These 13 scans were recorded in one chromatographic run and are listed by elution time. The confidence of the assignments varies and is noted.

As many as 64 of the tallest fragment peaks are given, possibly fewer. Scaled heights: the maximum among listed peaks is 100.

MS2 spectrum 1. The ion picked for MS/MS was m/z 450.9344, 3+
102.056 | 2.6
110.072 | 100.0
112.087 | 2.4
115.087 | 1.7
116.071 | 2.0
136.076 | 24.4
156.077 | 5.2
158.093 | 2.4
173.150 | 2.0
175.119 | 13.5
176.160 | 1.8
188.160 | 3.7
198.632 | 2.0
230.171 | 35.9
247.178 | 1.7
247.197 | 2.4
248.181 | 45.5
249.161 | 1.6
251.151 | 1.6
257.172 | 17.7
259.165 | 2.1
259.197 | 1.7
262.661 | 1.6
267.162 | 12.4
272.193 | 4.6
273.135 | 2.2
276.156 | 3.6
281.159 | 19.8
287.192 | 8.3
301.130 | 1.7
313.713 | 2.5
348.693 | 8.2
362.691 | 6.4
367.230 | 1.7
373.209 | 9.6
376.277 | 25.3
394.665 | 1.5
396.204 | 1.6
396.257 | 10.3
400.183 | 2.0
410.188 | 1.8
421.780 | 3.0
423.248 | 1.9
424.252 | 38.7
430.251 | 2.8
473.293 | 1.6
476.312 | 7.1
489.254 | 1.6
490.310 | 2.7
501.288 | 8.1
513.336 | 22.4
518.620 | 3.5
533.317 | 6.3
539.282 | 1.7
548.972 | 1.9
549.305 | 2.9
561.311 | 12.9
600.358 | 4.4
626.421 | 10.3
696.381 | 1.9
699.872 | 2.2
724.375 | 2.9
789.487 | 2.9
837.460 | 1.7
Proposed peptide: [+229.1629]-GHHYLHK[+229.1629] via the M+1 peak - 98%
Formula: C57[13C]8H98N16[15N]2O13; Backbone bonds with an ion: 6 of 6; Taxon: Oreochromis niloticus; Measured neutral mass: 1349.781 Da (M+1 peak); Stretches of unproven order: none
Interpreted peaks: 110.072: Imm-H, 136.076: Imm-Y, 230.171: tag ion, 251.151: int. LH, 257.172: y2^2, 259.197: a1, 273.135: int. HY-28, 281.159: b3^2, 287.192: b1, 301.130: int. HY, 313.713: y3^2, 362.691: b4^2, 376.277: y1, 396.257: a2, 424.252: b2, 513.336: y2, 533.317: a3, 561.311: b3, 626.421: y3, 696.381: a4, 724.375: b4, 789.487: y4, 837.460: b5

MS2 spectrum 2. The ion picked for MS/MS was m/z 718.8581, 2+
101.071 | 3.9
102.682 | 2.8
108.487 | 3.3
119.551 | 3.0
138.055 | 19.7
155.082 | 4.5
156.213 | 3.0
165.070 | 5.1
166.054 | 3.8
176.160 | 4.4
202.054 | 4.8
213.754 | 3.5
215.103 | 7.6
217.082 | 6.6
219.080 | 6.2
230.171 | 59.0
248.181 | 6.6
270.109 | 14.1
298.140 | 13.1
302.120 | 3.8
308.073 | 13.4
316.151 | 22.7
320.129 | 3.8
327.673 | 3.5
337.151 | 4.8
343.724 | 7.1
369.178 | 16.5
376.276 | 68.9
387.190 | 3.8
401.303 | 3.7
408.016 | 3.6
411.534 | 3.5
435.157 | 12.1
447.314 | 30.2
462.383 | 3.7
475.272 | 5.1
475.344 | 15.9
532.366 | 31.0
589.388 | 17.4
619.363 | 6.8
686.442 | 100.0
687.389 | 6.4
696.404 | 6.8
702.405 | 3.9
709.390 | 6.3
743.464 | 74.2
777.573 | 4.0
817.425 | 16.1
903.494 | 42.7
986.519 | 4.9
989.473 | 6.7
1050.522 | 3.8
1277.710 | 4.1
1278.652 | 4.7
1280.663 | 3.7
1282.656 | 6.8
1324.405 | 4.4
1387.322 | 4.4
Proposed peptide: VDTAM[+15.9949]C[+57.0215]GPGGVK[+229.1629] - 99%
Formula: C56[13C]4H102N15[15N]O20S2; Backbone bonds with an ion: 10 of 11; Taxon: Oreochromis niloticus; Measured neutral mass: 1435.702 Da; Stretches of unproven order: V1-D2
Interpreted peaks: 155.082: int. GP, 215.103: b2, 217.082: int. DT, 219.080: int. AM[+15.9949], 230.171: tag ion, 298.140: b3-18, 302.120: int. TAM[+15.9949]-18, 308.073: int. M[+15.9949]C[+57.0215], 316.151: b3, 320.129: int. TAM[+15.9949], 369.178: b4-18, 376.276: y1, 387.190: b4, 435.157: int. DTAM[+15.9949], 475.344: y2, 532.366: y3, 589.388: y4, 686.442: y5, 743.464: y6, 903.494: y7, 1050.522: y8

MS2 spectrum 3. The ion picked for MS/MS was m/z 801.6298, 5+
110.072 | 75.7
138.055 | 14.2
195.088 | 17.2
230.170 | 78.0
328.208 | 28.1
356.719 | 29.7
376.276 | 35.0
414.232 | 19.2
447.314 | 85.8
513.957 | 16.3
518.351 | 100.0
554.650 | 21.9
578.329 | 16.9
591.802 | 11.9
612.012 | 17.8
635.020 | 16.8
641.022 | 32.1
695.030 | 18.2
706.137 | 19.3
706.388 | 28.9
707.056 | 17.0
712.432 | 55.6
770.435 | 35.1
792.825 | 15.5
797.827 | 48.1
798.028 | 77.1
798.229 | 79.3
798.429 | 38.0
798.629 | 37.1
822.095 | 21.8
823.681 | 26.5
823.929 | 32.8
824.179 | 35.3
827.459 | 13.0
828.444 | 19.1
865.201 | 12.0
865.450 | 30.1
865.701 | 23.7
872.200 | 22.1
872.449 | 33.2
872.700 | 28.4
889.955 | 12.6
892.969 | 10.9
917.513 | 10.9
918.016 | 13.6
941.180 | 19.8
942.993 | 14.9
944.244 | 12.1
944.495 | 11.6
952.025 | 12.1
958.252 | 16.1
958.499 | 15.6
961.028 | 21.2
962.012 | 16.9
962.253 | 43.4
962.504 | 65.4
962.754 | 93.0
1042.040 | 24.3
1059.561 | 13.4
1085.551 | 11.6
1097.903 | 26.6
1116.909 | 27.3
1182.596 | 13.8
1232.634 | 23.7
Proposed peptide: [+229.1629]-K[+229.1629]GSEEGK[+229.1629]EEATSPTTEDK[+229.1629]PEEN[+0.9840]GHAAK[+229.1629] via the M+1 peak - 90%
Formula: C156[13C]20H285N38[15N]5O61; Backbone bonds with an ion: 14 of 26; Taxon: Oreochromis niloticus; Measured neutral mass: 4003.113 Da (M+1 peak); Stretches of unproven order: K1-E9, P13-T14, T15-D17
Interpreted peaks: 110.072: Imm-H, 195.088: int. GH, 230.170: tag ion, 328.208: y4^2, 356.719: y5^2, 376.276: y1, 414.232: y6^2, 447.314: y2, 513.957: y10^3, 518.351: y3, 554.650: b9^3, 578.329: b10^3, 591.802: y9^2, 612.012: b11^3, 641.022: b12^3, 695.030: y15^3, 707.056: b14^3, 712.432: y5, 770.435: y10^2, 797.827: precursor-18^5, 798.028: precursor-17^5, 798.229: precursor-17^5 iso1, 798.429: precursor-17^5 iso2, 798.629: precursor-17^5 iso3, 822.095: b17^3, 827.459: y6, 917.513: b11^2, 918.016: b11^2 iso1, 941.180: b18^3, 942.993: y13^2, 952.025: b12-18^2, 961.028: b12^2, 1042.040: y15^2, 1059.561: b21^3, 1085.551: y8, 1097.903: b22^3, 1116.909: b23^3, 1182.596: y9, 1232.634: b17^2

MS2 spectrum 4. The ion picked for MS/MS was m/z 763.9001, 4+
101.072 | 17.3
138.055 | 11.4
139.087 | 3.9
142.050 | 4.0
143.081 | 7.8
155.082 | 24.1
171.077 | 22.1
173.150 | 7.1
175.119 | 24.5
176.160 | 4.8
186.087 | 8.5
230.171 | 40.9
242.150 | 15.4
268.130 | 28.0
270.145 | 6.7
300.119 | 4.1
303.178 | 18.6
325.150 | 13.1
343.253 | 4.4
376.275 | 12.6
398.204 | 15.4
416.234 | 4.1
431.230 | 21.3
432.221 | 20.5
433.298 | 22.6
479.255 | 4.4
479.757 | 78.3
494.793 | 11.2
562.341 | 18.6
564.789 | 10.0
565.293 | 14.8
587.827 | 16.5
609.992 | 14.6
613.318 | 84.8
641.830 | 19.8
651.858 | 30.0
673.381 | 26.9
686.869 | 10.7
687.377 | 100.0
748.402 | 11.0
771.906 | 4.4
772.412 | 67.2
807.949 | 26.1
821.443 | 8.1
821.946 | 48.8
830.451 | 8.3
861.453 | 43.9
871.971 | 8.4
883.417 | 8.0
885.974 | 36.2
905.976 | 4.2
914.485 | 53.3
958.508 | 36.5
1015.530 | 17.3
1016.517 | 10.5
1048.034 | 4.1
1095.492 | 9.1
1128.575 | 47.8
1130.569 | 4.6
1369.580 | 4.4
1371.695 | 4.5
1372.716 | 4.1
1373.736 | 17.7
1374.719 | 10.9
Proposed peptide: no peptide assigned
Measured neutral mass: 3051.571 Da

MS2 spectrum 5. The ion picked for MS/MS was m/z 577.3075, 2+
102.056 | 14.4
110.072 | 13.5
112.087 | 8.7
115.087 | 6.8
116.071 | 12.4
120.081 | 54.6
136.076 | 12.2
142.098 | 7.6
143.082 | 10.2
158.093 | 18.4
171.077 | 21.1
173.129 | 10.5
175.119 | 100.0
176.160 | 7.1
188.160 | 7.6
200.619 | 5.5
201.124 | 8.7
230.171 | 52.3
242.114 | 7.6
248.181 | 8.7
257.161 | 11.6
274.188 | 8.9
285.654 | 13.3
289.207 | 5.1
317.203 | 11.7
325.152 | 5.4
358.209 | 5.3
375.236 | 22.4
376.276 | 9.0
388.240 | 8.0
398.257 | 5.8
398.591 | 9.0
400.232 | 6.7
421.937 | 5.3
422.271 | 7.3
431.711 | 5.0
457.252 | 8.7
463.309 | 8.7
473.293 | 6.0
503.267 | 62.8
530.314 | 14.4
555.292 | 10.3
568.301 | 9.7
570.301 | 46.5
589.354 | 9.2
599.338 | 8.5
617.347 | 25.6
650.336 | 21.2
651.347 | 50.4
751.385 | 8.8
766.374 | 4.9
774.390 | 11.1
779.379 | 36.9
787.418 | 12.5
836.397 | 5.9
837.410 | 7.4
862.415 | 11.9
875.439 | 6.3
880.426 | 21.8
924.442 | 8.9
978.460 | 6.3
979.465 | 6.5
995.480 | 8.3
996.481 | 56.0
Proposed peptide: [+229.1629]-SADFETVR - 99%
Formula: C47[13C]4H81N12[15N]O17; Backbone bonds with an ion: 7 of 7; Taxon: Oreochromis niloticus; Measured neutral mass: 1152.600 Da; Stretches of unproven order: none
Interpreted peaks: 102.056: Imm-E, 112.087: Imm-R-17, 120.081: Imm-F, 158.093: y1-17, 173.129: int. TV-28, 175.119: y1, 201.124: int. TV, 230.171: tag ion, 257.161: y2-17, 274.188: y2, 289.207: a1, 317.203: b1, 358.209: y3-17, 375.236: y3, 388.240: b2, 503.267: b3, 568.301: precursor-18^2, 650.336: b4, 651.347: y5, 751.385: a5, 766.374: y6, 779.379: b5, 837.410: y7, 862.415: b6-18, 880.426: b6

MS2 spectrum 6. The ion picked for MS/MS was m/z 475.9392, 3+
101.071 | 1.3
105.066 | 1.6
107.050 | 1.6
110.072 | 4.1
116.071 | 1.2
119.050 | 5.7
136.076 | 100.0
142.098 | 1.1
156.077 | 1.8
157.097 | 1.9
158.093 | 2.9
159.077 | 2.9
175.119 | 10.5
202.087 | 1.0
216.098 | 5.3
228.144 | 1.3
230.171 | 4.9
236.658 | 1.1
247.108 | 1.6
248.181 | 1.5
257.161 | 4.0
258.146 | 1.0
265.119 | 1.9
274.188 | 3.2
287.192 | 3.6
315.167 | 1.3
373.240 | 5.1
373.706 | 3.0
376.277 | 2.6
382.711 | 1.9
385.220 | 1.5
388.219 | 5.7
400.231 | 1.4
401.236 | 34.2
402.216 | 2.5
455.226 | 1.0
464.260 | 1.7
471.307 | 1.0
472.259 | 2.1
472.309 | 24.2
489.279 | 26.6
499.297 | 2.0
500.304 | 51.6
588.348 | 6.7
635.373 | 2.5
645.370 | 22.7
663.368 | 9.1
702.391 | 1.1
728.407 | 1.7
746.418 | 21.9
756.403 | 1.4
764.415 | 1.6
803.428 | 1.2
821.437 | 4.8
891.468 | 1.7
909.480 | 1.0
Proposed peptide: [+229.1629]-GNVYTGVSQIR via the M+3 peak - 99%
Formula: C59[13C]4H104N17[15N]O19; Backbone bonds with an ion: 7 of 10; Taxon: Oreochromis niloticus; Measured neutral mass: 1424.796 Da (M+3 peak); Stretches of unproven order: V7-I10
Interpreted peaks: 101.071: Imm-Q, 136.076: Imm-Y, 157.097: int. GV, 158.093: y1-17, 159.077: int. TG, 175.119: y1, 216.098: int. SQ, 230.171: tag ion, 247.108: int. YT-18, 258.146: int. TGV, 265.119: int. YT, 287.192: b1, 315.167: int. VSQ, 373.240: a2, 401.236: b2, 472.309: a3, 500.304: b3, 635.373: a4, 663.368: b4, 764.415: b5, 803.428: b6-18, 821.437: b6

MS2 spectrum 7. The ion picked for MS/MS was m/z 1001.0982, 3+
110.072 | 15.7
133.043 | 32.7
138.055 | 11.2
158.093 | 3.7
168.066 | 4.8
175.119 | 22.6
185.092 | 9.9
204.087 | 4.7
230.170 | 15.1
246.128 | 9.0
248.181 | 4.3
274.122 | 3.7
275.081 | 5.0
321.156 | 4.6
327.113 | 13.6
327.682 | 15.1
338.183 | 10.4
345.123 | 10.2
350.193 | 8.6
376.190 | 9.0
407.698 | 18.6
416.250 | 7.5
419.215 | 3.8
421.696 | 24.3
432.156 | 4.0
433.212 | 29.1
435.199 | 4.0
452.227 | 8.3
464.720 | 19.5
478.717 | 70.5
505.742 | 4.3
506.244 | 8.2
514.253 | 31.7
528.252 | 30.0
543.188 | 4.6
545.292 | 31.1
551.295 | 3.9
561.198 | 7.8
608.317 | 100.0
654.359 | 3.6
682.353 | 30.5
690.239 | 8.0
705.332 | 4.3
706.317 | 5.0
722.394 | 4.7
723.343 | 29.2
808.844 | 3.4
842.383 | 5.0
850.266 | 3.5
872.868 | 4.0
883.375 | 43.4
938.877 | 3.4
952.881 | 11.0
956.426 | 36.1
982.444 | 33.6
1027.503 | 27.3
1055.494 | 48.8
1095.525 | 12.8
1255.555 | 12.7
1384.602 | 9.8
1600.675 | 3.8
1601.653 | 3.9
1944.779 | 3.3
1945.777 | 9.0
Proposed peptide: [+229.1629]-WEHC[+57.0215]NVPSC[+57.0215]SEEC[+57.0215]IVC[+57.0215]N[+0.9840]GVNYR via the M+2 peak - 90%
Formula: C121[13C]4H188N35[15N]O42S4; Backbone bonds with an ion: 18 of 21; Taxon: Oreochromis niloticus; Measured neutral mass: 3000.273 Da (M+2 peak); Stretches of unproven order: P7-C9, S10-E11
Interpreted peaks: 110.072: Imm-H, 133.043: Imm-C(cam), 158.093: y1-17, 175.119: y1, 185.092: int. PS, 230.170: tag ion, 246.128: int. C[+57.0215]I-28, 274.122: int. C[+57.0215]I, 275.081: int. C[+57.0215]N, 321.156: y2-17, 327.113: int. PSC[+57.0215]-18, 338.183: y2, 345.123: int. PSC[+57.0215], 416.250: b1, 421.696: b4^2, 432.156: int. PSC[+57.0215]S, 435.199: y3-17, 452.227: y3, 478.717: b5^2, 528.252: b6^2, 545.292: b2, 551.295: y4, 561.198: int. PSC[+57.0215]SE, 608.317: y5, 654.359: a3, 682.353: b3, 690.239: int. PSC[+57.0215]SEE, 706.317: y6-17, 723.343: y6, 842.383: b4, 872.868: b12^2, 883.375: y7, 952.881: b13^2, 956.426: b5, 982.444: y8, 1027.503: a6, 1055.494: b6, 1095.525: y9, 1255.555: y10, 1384.602: y11, 1600.675: y13, 1944.779: y16, 1945.777: y16 iso1

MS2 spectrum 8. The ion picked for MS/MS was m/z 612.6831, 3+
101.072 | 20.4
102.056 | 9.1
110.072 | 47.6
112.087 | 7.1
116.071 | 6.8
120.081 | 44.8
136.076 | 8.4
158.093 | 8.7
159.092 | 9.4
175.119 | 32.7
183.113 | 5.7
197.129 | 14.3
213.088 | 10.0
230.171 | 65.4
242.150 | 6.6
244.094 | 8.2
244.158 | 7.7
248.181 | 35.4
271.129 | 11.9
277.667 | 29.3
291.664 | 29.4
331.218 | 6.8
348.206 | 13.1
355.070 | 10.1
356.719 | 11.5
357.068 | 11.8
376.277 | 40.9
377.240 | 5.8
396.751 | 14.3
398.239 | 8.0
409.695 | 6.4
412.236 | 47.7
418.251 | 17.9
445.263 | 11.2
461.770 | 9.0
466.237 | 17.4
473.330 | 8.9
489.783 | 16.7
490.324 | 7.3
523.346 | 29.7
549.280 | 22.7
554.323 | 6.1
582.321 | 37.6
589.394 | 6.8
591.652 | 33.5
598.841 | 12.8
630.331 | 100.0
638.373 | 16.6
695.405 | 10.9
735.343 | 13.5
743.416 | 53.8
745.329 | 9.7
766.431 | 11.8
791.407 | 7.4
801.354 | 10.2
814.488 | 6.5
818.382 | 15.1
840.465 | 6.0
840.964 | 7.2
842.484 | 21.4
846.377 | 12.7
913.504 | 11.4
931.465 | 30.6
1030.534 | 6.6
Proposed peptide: [+229.1629]-NTHIQVFQDFK[+229.1629] via the M+1 peak - 98%
Formula: C79[13C]8H133N19[15N]2O22; Backbone bonds with an ion: 9 of 10; Taxon: Oreochromis niloticus; Measured neutral mass: 1835.027 Da (M+1 peak); Stretches of unproven order: N1-T2
Interpreted peaks: 101.072: Imm-Q, 110.072: Imm-H, 120.081: Imm-F, 230.171: tag ion, 291.664: b3^2, 348.206: b4^2, 376.277: y1, 412.236: b5^2, 445.263: b2, 461.770: b6^2, 523.346: y2, 554.323: a3, 582.321: b3, 638.373: y3, 695.405: b4, 766.431: y4, 913.504: y5

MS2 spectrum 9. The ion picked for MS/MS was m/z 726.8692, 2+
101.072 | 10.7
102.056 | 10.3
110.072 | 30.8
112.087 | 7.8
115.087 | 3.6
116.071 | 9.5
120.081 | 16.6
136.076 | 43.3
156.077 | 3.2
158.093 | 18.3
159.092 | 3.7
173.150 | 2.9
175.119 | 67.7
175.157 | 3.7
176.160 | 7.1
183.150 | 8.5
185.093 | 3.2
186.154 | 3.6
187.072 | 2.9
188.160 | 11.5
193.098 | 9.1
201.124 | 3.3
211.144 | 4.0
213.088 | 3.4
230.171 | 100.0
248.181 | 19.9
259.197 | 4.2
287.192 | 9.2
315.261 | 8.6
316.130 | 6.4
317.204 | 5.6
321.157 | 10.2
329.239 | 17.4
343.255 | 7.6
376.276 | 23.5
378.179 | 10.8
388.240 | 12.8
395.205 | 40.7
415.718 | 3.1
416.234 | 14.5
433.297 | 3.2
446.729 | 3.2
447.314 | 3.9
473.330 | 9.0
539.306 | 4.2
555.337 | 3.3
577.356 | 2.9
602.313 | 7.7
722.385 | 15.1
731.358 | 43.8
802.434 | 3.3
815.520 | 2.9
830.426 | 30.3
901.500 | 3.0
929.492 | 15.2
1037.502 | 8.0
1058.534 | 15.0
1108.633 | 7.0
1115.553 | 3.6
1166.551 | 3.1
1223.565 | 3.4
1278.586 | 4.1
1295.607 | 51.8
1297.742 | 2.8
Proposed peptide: [+229.1629]-GEWEVVEGYR - 99%
Formula: C63[13C]4H98N15[15N]O20; Backbone bonds with an ion: 9 of 9; Taxon: Oreochromis niloticus; Measured neutral mass: 1451.724 Da; Stretches of unproven order: none
Interpreted peaks: 102.056: Imm-E, 112.087: Imm-R-17, 136.076: Imm-Y, 158.093: y1-17, 159.092: Imm-W, 175.119: y1, 187.072: int. EG, 230.171: tag ion, 259.197: a1, 287.192: b1, 316.130: int. EW, 321.157: y2-17, 378.179: y3-17, 388.240: a2, 395.205: y3, 416.234: b2, 602.313: b3, 722.385: y6, 731.358: b4, 802.434: a5, 830.426: b5, 901.500: a6, 929.492: b6, 1037.502: y8, 1058.534: b7, 1115.553: b8, 1166.551: y9

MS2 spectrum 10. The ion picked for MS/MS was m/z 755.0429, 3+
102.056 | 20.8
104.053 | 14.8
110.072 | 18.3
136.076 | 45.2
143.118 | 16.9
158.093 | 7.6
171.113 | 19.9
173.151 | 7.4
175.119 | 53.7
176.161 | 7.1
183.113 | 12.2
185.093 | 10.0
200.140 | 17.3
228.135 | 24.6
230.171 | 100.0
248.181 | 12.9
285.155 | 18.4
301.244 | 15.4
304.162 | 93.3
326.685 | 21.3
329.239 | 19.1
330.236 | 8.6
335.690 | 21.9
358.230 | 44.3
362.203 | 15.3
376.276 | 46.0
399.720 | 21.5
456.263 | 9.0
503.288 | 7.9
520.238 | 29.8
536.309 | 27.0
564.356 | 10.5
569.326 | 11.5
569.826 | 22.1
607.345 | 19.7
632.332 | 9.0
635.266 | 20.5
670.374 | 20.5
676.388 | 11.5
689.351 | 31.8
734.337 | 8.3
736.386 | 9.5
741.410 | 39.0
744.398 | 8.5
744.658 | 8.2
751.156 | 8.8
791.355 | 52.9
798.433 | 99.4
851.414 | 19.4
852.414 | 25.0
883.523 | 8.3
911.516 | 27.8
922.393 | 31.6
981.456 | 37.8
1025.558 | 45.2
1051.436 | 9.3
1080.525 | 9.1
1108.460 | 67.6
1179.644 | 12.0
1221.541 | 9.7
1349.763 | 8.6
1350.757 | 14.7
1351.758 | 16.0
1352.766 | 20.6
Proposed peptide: [+229.1629]-QPNTAGLNIGEM[+15.9949]GVDTDER via the M+1 peak - 90%
Formula: C89[13C]4H153N26[15N]O36S; Backbone bonds with an ion: 13 of 18; Taxon: Oreochromis niloticus; Measured neutral mass: 2262.107 Da (M+1 peak); Stretches of unproven order: P2-N3, I9-M12, T16-D17
Interpreted peaks: 102.056: Imm-E, 104.053: Imm-M, 158.093: y1-17, 175.119: y1, 230.171: tag ion, 285.155: int. GLN, 304.162: y2, 330.236: a1, 358.230: b1, 520.238: y4, 569.326: b3, 635.266: y5, 670.374: b4, 734.337: y6, 741.410: b5, 791.355: y7, 798.433: b6, 883.523: a7, 911.516: b7, 1025.558: b8

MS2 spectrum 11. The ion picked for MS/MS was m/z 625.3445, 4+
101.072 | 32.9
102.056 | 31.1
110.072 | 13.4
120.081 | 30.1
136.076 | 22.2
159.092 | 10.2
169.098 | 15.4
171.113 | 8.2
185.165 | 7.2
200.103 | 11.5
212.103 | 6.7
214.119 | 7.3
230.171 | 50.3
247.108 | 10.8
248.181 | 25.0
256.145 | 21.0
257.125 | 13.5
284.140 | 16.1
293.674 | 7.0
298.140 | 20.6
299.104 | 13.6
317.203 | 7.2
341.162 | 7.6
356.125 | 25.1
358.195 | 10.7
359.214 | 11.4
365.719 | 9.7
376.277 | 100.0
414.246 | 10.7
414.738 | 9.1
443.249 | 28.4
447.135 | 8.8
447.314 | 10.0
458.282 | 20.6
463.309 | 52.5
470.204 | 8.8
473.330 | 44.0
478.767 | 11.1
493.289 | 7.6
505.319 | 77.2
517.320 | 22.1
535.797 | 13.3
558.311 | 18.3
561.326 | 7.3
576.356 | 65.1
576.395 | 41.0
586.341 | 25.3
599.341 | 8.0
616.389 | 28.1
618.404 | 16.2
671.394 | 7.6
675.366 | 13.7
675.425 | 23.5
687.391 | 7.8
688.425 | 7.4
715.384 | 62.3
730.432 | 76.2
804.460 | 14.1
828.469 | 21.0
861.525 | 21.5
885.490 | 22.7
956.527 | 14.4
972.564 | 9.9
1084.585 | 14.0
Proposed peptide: [+229.1629]-EVQELGAQIVDNPAEVAEK[+229.1629] via the M+1 peak - 85%; alternatively [+229.1629]-EVQELGAQIVDN[+0.9840]PAEVAEK[+229.1629] - 15%
Either deamidation, or the instrument picked a heavier isotope.
Formula: C103[13C]8H183N25[15N]2O37; Backbone bonds with an ion: 13 of 18; Taxon: Oreochromis niloticus; Measured neutral mass: 2497.349 Da (M+1 peak); Stretches of unproven order: I9-N12, P13-E15
Interpreted peaks, taking the likeliest candidate: 101.072: Imm-Q, 102.056: Imm-E, 230.171: tag ion, 257.125: int. GAQ, 298.140: int. PAE, 359.214: b1, 376.277: y1, 458.282: b2, 505.319: y2, 576.356: y3, 586.341: b3, 675.425: y4, 687.391: a4, 715.384: b4, 828.469: b5, 885.490: b6, 956.527: b7, 972.564: y7, 1084.585: b8

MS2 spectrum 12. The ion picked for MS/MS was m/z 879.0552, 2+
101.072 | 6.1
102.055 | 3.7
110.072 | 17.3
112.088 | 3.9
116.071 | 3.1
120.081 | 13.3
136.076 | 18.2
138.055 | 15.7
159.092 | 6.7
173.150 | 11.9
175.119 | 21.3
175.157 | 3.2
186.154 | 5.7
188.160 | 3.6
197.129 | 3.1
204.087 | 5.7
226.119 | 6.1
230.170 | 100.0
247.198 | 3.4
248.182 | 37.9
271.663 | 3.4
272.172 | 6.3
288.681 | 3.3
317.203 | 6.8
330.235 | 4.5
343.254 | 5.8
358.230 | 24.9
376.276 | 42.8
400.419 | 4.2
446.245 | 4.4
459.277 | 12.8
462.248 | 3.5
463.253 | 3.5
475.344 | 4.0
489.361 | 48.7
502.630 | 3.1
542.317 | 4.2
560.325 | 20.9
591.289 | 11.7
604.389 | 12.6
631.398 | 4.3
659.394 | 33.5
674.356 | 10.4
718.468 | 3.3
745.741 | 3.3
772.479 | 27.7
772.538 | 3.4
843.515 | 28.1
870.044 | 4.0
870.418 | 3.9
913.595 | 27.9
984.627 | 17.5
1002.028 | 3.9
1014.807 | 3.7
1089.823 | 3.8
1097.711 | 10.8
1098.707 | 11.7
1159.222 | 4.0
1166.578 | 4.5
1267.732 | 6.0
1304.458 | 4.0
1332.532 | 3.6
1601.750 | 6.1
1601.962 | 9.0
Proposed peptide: [+229.1629]-QTTVLAPVIDLK[+229.1629] via the M+1 peak - 99%
Formula: C75[13C]8H144N16[15N]2O22; Backbone bonds with an ion: 9 of 11; Taxon: Oreochromis niloticus; Measured neutral mass: 1756.096 Da (M+1 peak); Stretches of unproven order: P7-I9
Interpreted peaks: 101.072: Imm-Q, 197.129: int. PV, 230.170: tag ion, 330.235: a1, 358.230: b1, 376.276: y1, 459.277: b2, 489.361: y2, 542.317: b3-18, 560.325: b3, 604.389: y3, 631.398: a4, 659.394: b4, 772.479: b5, 843.515: b6, 870.044: precursor-17^2, 913.595: y6, 984.627: y7, 1097.711: y8, 1098.707: y8 iso1

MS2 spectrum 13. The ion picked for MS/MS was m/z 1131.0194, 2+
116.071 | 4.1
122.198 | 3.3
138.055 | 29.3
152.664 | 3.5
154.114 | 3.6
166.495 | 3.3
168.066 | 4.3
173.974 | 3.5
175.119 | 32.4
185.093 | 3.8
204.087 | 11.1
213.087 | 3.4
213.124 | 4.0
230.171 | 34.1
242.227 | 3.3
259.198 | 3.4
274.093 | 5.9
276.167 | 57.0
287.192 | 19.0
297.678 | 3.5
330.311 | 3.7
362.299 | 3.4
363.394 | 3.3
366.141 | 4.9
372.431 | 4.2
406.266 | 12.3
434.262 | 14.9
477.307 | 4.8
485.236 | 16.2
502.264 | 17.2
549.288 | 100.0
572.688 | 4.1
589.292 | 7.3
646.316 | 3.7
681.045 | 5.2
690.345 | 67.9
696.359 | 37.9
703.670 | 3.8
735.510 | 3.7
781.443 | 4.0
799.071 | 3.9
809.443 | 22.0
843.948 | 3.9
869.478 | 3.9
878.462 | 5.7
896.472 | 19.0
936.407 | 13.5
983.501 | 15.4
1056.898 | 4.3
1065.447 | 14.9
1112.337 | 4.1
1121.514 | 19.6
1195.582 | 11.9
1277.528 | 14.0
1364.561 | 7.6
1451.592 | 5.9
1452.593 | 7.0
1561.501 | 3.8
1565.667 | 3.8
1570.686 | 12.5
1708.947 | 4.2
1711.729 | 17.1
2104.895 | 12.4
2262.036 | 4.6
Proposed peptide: [+229.1629]-GFDFLSSPDEMDTSPETR via the M+1 peak - 99%
Formula: C94[13C]4H147N22[15N]O36S; Backbone bonds with an ion: 14 of 17; Taxon: Oreochromis niloticus; Measured neutral mass: 2260.024 Da (M+1 peak); Stretches of unproven order: P8-D9, M11-D12, P15-E16
Interpreted peaks: 175.119: y1, 185.093: int. SP, 213.087: int. PD, 230.171: tag ion, 259.198: a1, 276.167: y2, 287.192: b1, 406.266: a2, 434.262: b2, 485.236: y4-17, 502.264: y4, 549.288: b3, 589.292: y5, 690.345: y6, 696.359: b4, 781.443: a5, 809.443: b5, 878.462: b6-18, 896.472: b6, 936.407: y8, 983.501: b7, 1065.447: y9, 1121.514: precursor-18^2, 1195.582: b9, 1277.528: y11, 1364.561: y12, 1451.592: y13, 1452.593: y13 iso1, 1570.686: b12, 1711.729: y15

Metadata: The origin of the sample is Oreochromis niloticus niloticus. Experimental condition: fraction: 5. For digestion, trypsin was used. MS2 spectra: HCD, acquired on Q Exactive.